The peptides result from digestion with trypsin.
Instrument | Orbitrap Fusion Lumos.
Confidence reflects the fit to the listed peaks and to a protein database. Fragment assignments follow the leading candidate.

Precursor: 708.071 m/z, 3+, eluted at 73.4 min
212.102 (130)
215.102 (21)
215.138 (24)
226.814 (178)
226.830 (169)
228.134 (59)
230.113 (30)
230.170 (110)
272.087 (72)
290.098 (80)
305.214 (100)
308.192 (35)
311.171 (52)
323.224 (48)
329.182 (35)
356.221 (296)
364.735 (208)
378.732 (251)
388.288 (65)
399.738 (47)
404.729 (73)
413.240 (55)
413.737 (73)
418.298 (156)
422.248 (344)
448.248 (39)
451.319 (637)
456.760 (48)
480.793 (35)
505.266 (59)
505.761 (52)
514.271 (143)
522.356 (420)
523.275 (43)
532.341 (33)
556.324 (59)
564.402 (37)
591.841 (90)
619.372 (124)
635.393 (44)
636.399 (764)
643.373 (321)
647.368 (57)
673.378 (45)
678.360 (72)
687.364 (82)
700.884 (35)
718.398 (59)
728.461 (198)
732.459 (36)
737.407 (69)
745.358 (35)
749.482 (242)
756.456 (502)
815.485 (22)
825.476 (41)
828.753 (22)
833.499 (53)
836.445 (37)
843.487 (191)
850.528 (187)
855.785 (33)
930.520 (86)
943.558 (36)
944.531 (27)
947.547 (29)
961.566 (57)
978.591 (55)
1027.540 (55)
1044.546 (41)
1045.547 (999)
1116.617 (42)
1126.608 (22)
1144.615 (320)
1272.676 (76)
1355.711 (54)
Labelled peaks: y1 +K[TMTpro] (451.319), y2 +A (522.356), y3 +N (636.399), y4 +L (749.482), y5 +T (850.528), y6 +Q (978.591), b1 +[TMTpro]-I (418.298), b3 +D[Dehydrated]Q (643.373), b4 +L (756.456), b5 +S (843.487), b6 +S (930.520), b7 +D (1045.547), b8 +V (1144.615), b9 +Q (1272.676), y3-NH3 (619.372), y4-NH3 (732.459), y5-NH3 (833.499), y6-NH3 (961.566), y6-H2O^2+ (480.793), b5-H2O (825.476), b7-H2O (1027.540), b8-H2O (1126.608), b10-H2O (1355.711), a4 (728.461), a8 (1116.617), QT-H2O internal (212.102), DV internal (215.102), TL internal (215.138), VQ internal (228.134), QT internal (230.113), SSD-H2O internal (272.087), SSD internal (290.098), QLS-H2O internal (311.171), QLS internal (329.182), whole tag (305.214)
Possible peptides:
#1 [TMTpro]-ID[Dehydrated]QLSSDVQTLNAK[TMTpro] - very likely
Molecular formula: C80[13C]14H158N20[15N]4O30 | Calculated monoisotopic mass: 2121.1927 Da | Bonds covered: 12 of 13 | Order taken from the database: D2-Q3